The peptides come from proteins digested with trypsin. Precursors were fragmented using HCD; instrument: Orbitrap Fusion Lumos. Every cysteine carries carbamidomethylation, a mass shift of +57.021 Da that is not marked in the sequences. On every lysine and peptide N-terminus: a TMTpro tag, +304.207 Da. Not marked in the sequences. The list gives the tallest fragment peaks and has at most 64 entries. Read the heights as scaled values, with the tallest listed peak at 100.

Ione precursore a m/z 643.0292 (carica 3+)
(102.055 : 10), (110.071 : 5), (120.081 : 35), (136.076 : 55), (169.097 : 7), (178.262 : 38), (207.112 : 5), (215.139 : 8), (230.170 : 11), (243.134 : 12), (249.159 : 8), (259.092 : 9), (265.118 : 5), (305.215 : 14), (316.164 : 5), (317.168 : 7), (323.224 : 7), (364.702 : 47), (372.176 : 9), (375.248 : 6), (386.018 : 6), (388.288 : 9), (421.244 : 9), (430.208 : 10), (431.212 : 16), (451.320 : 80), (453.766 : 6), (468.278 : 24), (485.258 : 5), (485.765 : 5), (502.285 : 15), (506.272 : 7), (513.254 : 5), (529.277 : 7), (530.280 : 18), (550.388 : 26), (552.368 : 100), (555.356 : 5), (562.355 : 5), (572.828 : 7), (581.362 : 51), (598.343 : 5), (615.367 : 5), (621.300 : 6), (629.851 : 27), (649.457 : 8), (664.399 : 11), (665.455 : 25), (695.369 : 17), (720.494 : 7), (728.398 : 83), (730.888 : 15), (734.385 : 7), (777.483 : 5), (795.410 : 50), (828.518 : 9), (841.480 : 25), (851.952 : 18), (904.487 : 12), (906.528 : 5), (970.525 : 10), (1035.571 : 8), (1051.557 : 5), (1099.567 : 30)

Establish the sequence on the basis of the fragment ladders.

The precursor has m/z 643.0292 and charge 3+, which gives a neutral mass of 1926.066 Da.

y ladder (C-terminus first), start = water + proton (19.018):
y1 451.320: +432.302 = K(+304.21)
y2 552.368: +101.048 = T
y3 665.455: +113.087 = L/I
y4 828.518: +163.063 = Y
Beyond the last y ion, up to the whole peptide (MH+): 1098.56 = a gap that this step does not resolve

b ladder (N-terminus first), start = proton (1.007):
b1 468.278: +467.271 = Y with the terminal +304.21
b2 581.362: +113.084 = L/I
b3 728.398: +147.036 = M(+15.99)
b4 841.480: +113.082 = L/I
b5 970.525: +129.045 = E
b6 1099.567: +129.042 = E

Record: peptide YLM[+15.9949]IEEYLTK, matched; mass 1926.067 Da, calculated. Note that the steps do not separate L from I.

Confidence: 99%
Assigned peaks: 552.368 y2, 728.398 b3, 451.320 y1, 136.076 imm(Y), 581.362 b2, 1099.567 b6, 665.455 y3, 841.480 b4, 468.278 b1, 305.215 cleaved tag, 243.134 internal IE, 664.399 b3-CH4SO, 970.525 b5, 102.055 imm(E), 259.092 internal EE, 372.176 internal IEE, 828.518 y4, 1035.571 b6-CH4SO, 215.139 internal LT, 906.528 b5-CH4SO, 777.483 b4-CH4SO